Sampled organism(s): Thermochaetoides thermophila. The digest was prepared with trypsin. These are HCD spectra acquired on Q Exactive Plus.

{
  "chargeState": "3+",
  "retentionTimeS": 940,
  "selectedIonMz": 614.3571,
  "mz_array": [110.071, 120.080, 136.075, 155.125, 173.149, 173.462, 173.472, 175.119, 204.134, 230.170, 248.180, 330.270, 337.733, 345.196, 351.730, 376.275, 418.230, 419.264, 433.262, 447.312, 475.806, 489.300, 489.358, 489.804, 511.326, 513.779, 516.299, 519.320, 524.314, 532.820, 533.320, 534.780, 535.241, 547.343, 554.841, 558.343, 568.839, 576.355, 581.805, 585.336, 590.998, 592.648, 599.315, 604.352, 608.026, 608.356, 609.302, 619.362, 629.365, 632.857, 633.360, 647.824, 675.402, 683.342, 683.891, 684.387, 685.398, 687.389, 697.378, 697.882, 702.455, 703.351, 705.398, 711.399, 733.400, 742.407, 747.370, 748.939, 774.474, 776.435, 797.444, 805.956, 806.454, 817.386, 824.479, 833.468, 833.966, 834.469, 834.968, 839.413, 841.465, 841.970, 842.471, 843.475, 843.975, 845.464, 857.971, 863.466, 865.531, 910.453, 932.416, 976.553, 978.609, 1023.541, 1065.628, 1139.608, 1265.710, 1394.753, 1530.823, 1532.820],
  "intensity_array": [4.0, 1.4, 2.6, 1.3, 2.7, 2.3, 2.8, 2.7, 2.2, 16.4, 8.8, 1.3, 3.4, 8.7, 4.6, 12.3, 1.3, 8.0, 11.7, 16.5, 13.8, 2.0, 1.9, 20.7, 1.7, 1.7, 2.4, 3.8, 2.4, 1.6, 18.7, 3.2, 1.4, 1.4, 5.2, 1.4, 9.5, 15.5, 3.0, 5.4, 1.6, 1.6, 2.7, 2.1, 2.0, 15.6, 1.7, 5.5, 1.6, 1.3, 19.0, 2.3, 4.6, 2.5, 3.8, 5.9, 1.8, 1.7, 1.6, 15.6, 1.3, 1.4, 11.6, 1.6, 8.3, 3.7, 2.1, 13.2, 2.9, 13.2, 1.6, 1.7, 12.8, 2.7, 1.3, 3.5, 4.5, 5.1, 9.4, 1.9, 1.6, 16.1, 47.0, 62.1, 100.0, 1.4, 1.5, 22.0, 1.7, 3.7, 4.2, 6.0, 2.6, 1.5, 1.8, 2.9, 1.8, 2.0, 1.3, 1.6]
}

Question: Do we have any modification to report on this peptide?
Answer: Yes. To report: a TMT 6/10/11-plex tag on the N-terminus, a TMT 6/10/11-plex tag on K2 and a TMT 6/10/11-plex tag on K10.

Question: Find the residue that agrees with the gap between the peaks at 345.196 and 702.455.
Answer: Measured gap 357.259 versus residue mass 357.258: a match to lysine (K) with a TMT 6/10/11-plex tag.

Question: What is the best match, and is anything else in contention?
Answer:
* [TMT6plex]-DK[TMT6plex]YLSAEEAK[TMT6plex] (99%)

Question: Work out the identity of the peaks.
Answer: 136.075: imm Y; 230.170: tag ion; 345.196: b1; 351.730: b2 2+; 376.275: y1; 433.262: b3 2+; 447.312: y2; 489.804: b4 2+; 524.314: b5-H2O 2+; 533.320: b5 2+; 558.343: y3-H2O; 568.839: b6 2+; 576.355: y3; 608.356: precursor-H2O 3+; 633.360: b7 2+; 687.389: y4-H2O; 697.882: b8 2+; 702.455: b2; 705.398: y4; 733.400: b9 2+; 748.939: y9 2+; 776.435: y5; 863.466: y6; 976.553: y7; 978.609: b4; 1065.628: b5; 1139.608: y8; 1265.710: b7; 1394.753: b8

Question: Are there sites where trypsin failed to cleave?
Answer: 1, on the C-terminal side of K2.

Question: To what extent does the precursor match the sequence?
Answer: Theoretical m/z = 614.3590, thus error = -3.0 ppm.